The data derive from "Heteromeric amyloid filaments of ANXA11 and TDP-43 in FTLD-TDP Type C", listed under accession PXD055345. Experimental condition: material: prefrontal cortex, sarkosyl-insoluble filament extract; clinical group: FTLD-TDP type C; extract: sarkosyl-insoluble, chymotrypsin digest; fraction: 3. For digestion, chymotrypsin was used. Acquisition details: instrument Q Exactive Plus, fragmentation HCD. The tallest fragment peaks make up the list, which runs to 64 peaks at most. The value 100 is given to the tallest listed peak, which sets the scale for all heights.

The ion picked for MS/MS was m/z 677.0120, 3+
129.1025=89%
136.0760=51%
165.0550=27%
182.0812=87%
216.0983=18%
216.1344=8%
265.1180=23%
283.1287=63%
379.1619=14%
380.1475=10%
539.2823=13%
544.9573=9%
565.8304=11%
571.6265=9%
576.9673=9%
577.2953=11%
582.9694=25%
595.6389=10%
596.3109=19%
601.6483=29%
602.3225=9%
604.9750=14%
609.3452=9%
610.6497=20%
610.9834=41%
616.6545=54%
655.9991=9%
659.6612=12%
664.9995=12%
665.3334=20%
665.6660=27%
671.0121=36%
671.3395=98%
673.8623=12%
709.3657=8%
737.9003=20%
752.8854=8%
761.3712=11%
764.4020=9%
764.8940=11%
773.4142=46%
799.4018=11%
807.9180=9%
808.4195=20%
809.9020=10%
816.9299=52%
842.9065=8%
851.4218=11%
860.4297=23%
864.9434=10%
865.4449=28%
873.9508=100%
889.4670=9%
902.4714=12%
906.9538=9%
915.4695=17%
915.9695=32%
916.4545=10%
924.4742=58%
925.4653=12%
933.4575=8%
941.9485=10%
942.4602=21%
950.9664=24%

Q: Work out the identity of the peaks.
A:
mz,ion
182.0812,y1
283.1287,y2
799.4018,y15++
950.9664,y18++
216.1344,b2
761.3712,b8
889.4670,b9
565.8304,b11++
609.3452,b12++
673.8623,b13++
737.9003,b14++
773.4142,b15++
816.9299,b16++
873.9508,b17++
924.4742,b18++
265.1180,y2-H2O
379.1619,y3-H2O
380.1475,y3-NH3
941.9485,y18-H2O++
942.4602,y18-NH3++
764.4020,b15-H2O++
764.8940,b15-NH3++
807.9180,b16-H2O++
808.4195,b16-NH3++
864.9434,b17-H2O++
865.4449,b17-NH3++
915.4695,b18-H2O++
915.9695,b18-NH3++
671.0121,p-H2O+++
671.3395,p-NH3+++
216.0983,internal NT
136.0760,Imm-Y

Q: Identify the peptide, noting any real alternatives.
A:
1. KSSEGSGKKKLSEQASNTY, 99%